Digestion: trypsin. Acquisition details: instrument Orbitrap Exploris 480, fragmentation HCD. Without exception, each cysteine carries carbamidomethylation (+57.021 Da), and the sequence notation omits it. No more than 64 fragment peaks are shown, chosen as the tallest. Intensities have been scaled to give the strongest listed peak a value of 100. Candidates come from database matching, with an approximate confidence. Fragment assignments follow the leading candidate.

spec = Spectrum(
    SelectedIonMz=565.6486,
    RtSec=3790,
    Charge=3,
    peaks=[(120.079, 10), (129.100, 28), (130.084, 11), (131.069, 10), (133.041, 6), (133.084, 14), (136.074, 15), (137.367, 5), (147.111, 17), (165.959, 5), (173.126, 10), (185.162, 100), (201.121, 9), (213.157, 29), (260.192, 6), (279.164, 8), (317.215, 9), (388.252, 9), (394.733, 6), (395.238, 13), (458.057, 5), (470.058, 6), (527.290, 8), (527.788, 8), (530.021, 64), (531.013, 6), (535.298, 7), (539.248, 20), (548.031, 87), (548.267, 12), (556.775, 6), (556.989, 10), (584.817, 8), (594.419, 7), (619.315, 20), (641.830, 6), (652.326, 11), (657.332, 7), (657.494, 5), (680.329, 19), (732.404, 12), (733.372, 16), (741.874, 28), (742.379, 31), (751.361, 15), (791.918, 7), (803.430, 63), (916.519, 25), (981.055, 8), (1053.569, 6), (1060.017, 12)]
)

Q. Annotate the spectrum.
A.
147.111 → y1 +K
260.192 → y2 +L
317.215 → y3 +G
388.252 → y4 +A
619.315 → y6 +AC
732.404 → y7 +L
803.430 → y8 +A
916.519 → y9 +I
1053.569 → y10 +H
527.290 → y10²⁺
641.830 → y12²⁺ +DN
741.874 → y14²⁺ +SL
213.157 → b2 +IV
129.100 → y1-H2O
130.084 → y1-NH3
733.372 → y14-NH3²⁺
185.162 → a2
133.041 → imm. C(cam)
527.788 → y10²⁺ iso1
742.379 → y14²⁺ iso1

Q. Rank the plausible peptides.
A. IVSLDNHIALACAGLK (confidence 0.99)